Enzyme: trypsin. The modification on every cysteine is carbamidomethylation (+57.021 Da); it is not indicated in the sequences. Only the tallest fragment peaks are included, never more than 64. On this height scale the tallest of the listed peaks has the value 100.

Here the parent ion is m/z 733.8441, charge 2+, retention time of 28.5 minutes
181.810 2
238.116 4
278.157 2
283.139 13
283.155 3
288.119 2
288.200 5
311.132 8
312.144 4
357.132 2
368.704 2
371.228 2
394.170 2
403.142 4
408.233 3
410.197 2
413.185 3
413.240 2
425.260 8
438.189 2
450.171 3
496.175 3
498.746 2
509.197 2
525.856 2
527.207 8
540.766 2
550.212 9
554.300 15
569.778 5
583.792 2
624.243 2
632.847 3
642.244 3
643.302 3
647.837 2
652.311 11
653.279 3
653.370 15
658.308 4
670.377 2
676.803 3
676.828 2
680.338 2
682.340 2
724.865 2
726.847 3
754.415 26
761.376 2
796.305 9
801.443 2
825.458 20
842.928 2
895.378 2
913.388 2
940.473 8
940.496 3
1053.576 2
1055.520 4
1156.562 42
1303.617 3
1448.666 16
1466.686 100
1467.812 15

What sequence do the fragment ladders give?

Converting the precursor at m/z 733.8441 (2+) to neutral mass gives 1465.674 Da.

Beginning at water plus a proton (19.018), read the y ions from the C-terminus:
y2 288.200: +269.182 = possibly L/I + R
y3 425.260: +137.060 = H
y4 554.300: +129.040 = E
y5 653.370: +99.070 = V
y6 754.415: +101.045 = T
y7 825.458: +71.043 = A
y8 940.496: +115.038 = D
y9 1055.520: +115.024 = D
y10 1156.562: +101.042 = T
y11 1303.617: +147.055 = F
What remains between the final y ion and the whole peptide (MH+)? 163.06 = Y

b fragments, read from the N-terminus, starting with one proton (1.007):
b2 311.132: +310.125 = possibly F + Y
b4 527.207: +216.075 = possibly D + T, or E + S
b5 642.244: +115.037 = D
b? 913.388: +271.144 = possibly D + R

So far the sequence reads YFTDDATVEH[gap 269.182], with masses in place of the unread parts.

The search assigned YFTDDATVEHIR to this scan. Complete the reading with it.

IR accounts for the 269.182 gap (calc. 269.185).
The whole peptide comes to 1465.684 Da, against 1465.674 measured.

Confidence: very strong, 99%
Labelled peaks:
1466.686: parent
1156.562: y(10)
754.415: y(6)
825.458: y(7)
554.300: y(4)
653.370: y(5)
283.139: a(2)
652.311: y(11) 2+
796.305: b(7)-H2O
311.132: b(2)
527.207: b(4)
425.260: y(3)
288.200: y(2)
569.778: y(10)-H2O 2+
1055.520: y(9)
403.142: internal-TDDA
643.302: y(11)-H2O 2+
940.496: y(8)
642.244: b(5)
1303.617: y(11)
408.233: y(3)-NH3
509.197: b(4)-H2O
413.240: y(7) 2+
913.388: b(8)
288.119: internal-DAT
394.170: b(3)-H2O
895.378: b(8)-H2O
368.704: y(6)-H2O 2+